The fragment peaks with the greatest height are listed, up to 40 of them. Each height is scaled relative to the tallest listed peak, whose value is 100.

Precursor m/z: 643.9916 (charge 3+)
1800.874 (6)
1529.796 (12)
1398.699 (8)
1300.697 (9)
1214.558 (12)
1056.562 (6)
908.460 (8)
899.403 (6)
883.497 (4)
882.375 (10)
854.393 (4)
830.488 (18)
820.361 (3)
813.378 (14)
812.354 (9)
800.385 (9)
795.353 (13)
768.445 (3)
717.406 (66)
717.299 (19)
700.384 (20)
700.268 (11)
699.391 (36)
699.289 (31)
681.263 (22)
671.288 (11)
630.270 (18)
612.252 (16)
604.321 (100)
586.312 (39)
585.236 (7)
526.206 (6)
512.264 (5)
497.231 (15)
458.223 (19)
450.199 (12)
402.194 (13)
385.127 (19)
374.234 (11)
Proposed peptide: NGETLDSIS[-18.0106]SNLLETNLK, doubtful / NGETLDSISS[-18.0106]NLLETNLK, doubtful
The doubt is over which residue is modified.
Neutral mass: 1928.953 Da
Fragment ions (first sequence): y5+ = 604.321; y6+ = 717.406; y5-H2O+ = 586.312; y6-H2O+ = 699.391; b7-H2O+ = 699.289; y6-NH3+ = 700.384; b4-NH3+ = 385.127; b7+ = 717.299; b6+ = 630.270; y7+ = 830.488; b6-H2O+ = 612.252; b5-H2O+ = 497.231; y3+ = 374.234; b7-NH3+ = 700.268; b9-NH3+ = 882.375; b8-H2O+ = 812.354; y12+ = 1300.697; y13-NH3+ = 1398.699; y17++ = 908.460; b9+ = 899.403

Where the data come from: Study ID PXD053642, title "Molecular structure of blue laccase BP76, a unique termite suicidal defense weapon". This one is from Neocapritermes taracua. Conditions of this sample: material: purified blue laccase BP76 protein; extract: LysC and trypsin digest. Proteolytic enzyme: trypsin. The peptides were measured on timsTOF SCP.